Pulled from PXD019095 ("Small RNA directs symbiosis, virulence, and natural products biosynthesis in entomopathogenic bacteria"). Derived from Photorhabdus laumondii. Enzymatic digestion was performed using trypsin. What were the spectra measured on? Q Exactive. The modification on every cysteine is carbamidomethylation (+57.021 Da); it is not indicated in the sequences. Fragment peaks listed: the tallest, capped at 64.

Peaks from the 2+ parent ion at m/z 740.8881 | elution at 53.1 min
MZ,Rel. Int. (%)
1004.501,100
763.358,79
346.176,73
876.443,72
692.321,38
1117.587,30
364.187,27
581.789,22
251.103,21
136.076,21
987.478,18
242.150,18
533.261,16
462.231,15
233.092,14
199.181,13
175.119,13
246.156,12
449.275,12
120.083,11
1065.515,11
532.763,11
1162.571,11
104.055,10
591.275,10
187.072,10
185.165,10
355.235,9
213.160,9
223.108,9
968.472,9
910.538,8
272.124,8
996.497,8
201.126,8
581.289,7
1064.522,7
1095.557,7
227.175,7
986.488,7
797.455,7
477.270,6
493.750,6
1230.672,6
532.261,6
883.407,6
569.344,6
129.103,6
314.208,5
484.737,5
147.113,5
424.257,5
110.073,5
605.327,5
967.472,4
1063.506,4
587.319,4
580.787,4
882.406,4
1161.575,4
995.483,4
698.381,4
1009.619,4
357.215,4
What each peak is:
ion	m/z
y9	1004.501
y7	763.358
b3-H2O	346.176
y8	876.443
y6	692.321
y10	1117.587
b3	364.187
b2	251.103
immonium Y	136.076
y9-NH3	987.478
internal IQ	242.150
y4	462.231
b2-H2O	233.092
internal LI-CO	199.181
y1	175.119
y2	246.156
a4	449.275
y5	591.275
internal LIQ	355.235
a2	223.108
internal SL	201.126
internal LI	227.175
y9-H2O	986.488
b4	477.270
y9-H2O++	493.750
y11	1230.672
internal SLI	314.208
b5	605.327
b5-H2O	587.319
Matches:
1) YSLIQLATESEAR (0.99)
Modified residues: none
Elemental formula: C64H105N17O23
Calculated mass: 1479.7569 Da
Precursor mass error: +3.2 ppm
Share of listed intensity explained: 71%
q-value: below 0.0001
Neutral mass: 1479.762 Da
Order not shown by the fragments: Y1-S2, S10-E11